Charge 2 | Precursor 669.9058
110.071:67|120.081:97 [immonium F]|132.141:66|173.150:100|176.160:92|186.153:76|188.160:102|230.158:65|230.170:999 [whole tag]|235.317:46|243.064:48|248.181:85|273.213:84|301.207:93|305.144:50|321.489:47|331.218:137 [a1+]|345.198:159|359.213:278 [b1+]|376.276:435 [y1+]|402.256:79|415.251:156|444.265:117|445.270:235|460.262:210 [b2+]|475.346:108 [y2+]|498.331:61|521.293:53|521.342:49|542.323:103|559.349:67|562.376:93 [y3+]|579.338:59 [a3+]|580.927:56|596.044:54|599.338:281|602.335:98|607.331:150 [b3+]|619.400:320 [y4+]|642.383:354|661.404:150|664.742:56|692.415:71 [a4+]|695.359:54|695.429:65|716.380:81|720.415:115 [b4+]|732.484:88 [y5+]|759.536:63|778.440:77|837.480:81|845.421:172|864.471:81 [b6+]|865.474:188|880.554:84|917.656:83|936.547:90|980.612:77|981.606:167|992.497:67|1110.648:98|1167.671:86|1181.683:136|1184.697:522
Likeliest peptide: [+229.1629]-ETFLGSVK[+229.1629]
Match confidence: secure
Modifications: a TMT 6/10/11-plex tag on the N-terminus and a TMT 6/10/11-plex tag on K8
Intensity explained: 38%
Backbone bonds with an ion: 7 of 7
Source protein: Cell cycle progression 1 (CCPG1, A0A8C0NCQ9)

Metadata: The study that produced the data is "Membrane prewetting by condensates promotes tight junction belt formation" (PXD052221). The sample is from Canis lupus familiaris. The sample: strain: MDCK-II. Cleavage enzyme: trypsin. Acquisition was done on Orbitrap Fusion Lumos.